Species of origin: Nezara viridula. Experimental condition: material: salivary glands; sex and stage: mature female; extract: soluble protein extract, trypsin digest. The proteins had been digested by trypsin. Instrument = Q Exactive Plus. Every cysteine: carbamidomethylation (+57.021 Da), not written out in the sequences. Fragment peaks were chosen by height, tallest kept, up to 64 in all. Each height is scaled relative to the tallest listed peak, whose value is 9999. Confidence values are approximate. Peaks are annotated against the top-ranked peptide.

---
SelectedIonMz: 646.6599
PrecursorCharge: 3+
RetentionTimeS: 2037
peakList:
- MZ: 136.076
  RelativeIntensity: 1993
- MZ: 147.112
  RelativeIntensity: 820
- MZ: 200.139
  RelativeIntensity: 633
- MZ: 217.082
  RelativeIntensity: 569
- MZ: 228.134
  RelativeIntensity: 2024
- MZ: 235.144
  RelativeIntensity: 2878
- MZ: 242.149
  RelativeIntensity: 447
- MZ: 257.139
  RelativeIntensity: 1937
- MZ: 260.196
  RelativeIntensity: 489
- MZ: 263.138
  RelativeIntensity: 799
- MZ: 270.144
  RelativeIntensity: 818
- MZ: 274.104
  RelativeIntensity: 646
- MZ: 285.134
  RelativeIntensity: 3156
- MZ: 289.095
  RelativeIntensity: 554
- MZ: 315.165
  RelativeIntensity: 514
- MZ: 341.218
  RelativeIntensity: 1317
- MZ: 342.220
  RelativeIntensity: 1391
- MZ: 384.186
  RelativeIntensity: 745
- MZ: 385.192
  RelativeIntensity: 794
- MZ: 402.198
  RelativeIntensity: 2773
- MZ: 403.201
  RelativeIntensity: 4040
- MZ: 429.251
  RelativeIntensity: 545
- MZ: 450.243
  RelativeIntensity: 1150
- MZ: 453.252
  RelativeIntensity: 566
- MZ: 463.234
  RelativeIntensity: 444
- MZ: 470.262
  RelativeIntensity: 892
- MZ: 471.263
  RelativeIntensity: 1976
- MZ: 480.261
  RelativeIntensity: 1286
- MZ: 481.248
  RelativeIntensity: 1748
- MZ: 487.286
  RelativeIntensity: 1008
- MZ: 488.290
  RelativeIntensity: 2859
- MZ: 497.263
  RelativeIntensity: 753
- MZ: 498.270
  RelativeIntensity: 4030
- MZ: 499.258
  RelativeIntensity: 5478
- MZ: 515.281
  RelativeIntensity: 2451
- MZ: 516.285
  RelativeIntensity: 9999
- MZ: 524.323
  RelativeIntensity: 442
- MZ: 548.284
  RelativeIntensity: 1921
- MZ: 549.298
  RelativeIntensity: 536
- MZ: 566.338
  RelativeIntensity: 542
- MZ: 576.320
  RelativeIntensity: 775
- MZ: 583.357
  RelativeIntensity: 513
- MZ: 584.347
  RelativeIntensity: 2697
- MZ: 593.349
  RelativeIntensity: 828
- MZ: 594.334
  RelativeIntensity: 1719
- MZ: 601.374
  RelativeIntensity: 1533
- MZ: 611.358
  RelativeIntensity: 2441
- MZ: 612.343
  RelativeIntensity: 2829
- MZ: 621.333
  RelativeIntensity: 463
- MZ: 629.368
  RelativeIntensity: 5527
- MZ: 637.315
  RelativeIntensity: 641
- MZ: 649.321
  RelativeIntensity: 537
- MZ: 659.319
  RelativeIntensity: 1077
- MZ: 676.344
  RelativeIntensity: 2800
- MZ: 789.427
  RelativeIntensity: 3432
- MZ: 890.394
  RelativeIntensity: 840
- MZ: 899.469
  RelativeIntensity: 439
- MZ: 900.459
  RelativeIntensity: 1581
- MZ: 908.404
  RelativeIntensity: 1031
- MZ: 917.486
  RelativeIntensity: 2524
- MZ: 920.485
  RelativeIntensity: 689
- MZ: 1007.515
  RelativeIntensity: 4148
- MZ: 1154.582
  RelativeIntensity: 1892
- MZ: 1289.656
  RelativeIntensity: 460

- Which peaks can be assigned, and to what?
  y1 (147.112), y2 (260.196), y4 (548.284), y5 (676.344), y6 (789.427), y7 (917.486), y11 (1289.656), b2 (263.138), b6 (649.321), b9 (908.404), y5-NH3 (659.319), y7-NH3 (900.459), b9-H2O (890.394), a2 (235.144), int(SEG) (274.104), Y immonium (136.076)

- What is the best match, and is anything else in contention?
  YVSEGIDSGIQIQCQIK - 0.99

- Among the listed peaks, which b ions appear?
  b2, b6 and b9.

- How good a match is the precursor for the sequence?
  The calculated value is m/z 646.6594, and the resulting error is +0.7 ppm.

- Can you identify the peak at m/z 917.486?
  The peak at m/z 917.486 is y7: the last 7 residues (QIQCQIK), charge 1+.

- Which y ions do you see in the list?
  y1, y2, y4, y5, y6, y7 and y11.